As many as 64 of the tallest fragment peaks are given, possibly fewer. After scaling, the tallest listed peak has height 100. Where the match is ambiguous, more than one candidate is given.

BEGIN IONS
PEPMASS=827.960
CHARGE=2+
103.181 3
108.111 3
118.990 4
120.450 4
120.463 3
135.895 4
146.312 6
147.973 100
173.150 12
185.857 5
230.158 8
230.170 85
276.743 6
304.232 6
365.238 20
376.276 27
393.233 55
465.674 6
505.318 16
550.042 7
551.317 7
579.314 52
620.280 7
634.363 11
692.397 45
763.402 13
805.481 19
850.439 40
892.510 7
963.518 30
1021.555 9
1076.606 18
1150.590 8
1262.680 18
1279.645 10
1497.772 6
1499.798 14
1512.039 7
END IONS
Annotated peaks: whole tag (230.17), a1 (365.24), y1 (376.28), b1 (393.23), y2 (505.32), a2 (551.32), b2 (579.31), y3 (634.36), b3 (692.40), y4 (763.40), b4 (805.48), y5 (850.44), b5 (892.51), y6 (963.52), b6 (1021.56), y7 (1076.61), b7 (1150.59), y8 (1262.68), b8 (1279.65)
Sequences that fit: {"[TMT6plex]-YWLISEEEK[TMT6plex]": "very high"}
Mods: a TMT 6/10/11-plex tag on the N-terminus and a TMT 6/10/11-plex tag on K9 | Matched intensity: 70% | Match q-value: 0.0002 | Protein match: F-box only protein 3 (FBXO3, A0A8I3PTK8) | Position in protein: 57-65 | Species: Canis lupus | Observed mass: 1653.905 Da | Residues the ladder does not order: none

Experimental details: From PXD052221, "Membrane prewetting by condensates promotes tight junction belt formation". Origin (species): Canis lupus familiaris. Sample details: strain: MDCK-II. The enzyme used for digestion was trypsin. MS instrument: Orbitrap Fusion Lumos.